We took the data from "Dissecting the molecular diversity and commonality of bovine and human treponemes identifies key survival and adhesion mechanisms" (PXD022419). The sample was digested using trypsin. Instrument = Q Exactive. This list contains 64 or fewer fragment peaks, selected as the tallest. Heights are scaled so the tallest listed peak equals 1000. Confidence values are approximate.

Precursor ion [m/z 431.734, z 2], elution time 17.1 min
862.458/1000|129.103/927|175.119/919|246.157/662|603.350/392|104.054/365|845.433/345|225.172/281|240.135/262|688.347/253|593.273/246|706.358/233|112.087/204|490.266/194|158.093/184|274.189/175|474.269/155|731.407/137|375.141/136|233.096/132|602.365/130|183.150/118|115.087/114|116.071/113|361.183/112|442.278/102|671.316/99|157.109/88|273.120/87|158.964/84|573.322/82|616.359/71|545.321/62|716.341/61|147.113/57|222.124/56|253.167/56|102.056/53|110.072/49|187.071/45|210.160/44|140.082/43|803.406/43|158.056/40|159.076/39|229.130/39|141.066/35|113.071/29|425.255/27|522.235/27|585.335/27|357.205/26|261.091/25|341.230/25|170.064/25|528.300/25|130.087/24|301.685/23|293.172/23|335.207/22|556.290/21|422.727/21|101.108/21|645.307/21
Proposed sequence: RIATMDR
Assignment confidence: 0.90
Other candidates: RLATMDR (confidence 0.10)
The sequence fits with Ile and with Leu.
Modified residues: none; Molecular formula: C34H63N13O11S; Calculated monoisotopic mass: 861.4491 Da; Share of listed intensity explained: 43%; Backbone bonds with an ion: 6 of 6; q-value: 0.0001; Observed mass: 861.453 Da
Fragment annotation under the best match: 104.05 is imm M; 112.09 is imm R-NH3; 157.11 is y1-H2O; 158.09 is y1-NH3; 175.12 is y1; 253.17 is b2-NH3; 273.12 is y2-NH3; 341.23 is b3; 422.73 is p-H2O 2+; 425.26 is b4-NH3; 442.28 is b4; 522.24 is y4; 545.32 is a5; 556.29 is b5-NH3; 573.32 is b5; 593.27 is y5; 671.32 is b6-NH3; 688.35 is b6; 706.36 is y6; 862.46 is p